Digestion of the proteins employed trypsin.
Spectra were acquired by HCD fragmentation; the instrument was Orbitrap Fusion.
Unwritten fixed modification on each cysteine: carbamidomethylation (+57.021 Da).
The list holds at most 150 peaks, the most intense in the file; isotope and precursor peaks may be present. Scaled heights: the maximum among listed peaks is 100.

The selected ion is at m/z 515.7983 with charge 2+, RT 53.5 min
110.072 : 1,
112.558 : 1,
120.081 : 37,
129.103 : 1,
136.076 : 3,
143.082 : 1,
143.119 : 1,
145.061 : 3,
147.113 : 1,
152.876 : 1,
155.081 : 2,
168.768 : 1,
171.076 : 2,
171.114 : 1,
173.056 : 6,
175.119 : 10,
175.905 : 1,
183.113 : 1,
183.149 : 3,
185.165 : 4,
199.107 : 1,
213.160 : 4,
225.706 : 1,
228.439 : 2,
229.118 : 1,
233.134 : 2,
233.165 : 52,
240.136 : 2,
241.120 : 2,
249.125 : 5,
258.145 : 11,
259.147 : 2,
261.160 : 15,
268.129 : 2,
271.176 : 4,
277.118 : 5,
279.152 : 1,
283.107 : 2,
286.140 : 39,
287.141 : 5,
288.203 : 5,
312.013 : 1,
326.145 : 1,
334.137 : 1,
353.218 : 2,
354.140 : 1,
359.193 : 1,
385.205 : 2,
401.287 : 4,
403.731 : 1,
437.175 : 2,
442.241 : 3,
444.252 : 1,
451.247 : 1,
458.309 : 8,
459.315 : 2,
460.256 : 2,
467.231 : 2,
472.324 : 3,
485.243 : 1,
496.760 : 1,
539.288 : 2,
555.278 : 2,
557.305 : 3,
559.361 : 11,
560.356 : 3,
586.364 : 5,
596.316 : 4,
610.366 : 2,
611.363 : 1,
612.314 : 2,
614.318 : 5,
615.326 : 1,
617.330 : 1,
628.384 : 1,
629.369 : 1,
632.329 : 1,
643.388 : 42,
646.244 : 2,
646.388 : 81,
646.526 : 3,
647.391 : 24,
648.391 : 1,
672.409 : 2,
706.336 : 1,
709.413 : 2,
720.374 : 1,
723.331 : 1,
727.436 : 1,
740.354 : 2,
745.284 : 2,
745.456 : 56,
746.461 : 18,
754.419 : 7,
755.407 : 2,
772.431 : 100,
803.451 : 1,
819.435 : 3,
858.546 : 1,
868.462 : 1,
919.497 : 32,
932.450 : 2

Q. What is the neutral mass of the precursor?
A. 1029.582 Da, i.e. (m/z − 1.00728) × 2.

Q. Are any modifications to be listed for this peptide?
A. The answer is no.

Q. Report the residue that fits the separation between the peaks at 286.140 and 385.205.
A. Gap: 99.065 | Match: valine (V) | Residue mass: 99.068

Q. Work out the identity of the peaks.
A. y6 = 646.388 | y7 = 745.456 | b3 = 286.140 | y6 iso1 = 647.391 | y7 iso1 = 746.461 | y5 = 559.361 | a3 = 258.145 | y1 = 175.119 | y4 = 458.309 | b2 = 173.056 | y2 = 288.203 | b3 iso1 = 287.141 | y3 = 401.287 | y2-NH3 = 271.176 | a2 = 145.061 | b4 = 385.205 | y4 iso1 = 459.315 | a3 iso1 = 259.147 | b6-H2O = 555.278 | b3-H2O = 268.129 | y8 = 858.546 | y6-H2O = 628.384 | y6 iso2 = 648.391 | internal-STGL = 359.193

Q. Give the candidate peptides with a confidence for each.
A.
#1 DGLVSTGLIR	99%

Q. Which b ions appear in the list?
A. b2, b3 and b4.

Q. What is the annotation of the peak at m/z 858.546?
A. m/z 858.546 is due to y8, that is, the last 8 residues (LVSTGLIR), charge 1+.

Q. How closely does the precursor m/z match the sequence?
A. Compared with the calculated m/z (515.7982), the error amounts to +0.2 ppm.

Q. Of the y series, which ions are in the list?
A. y1, y2, y3, y4, y5, y6, y7 and y8.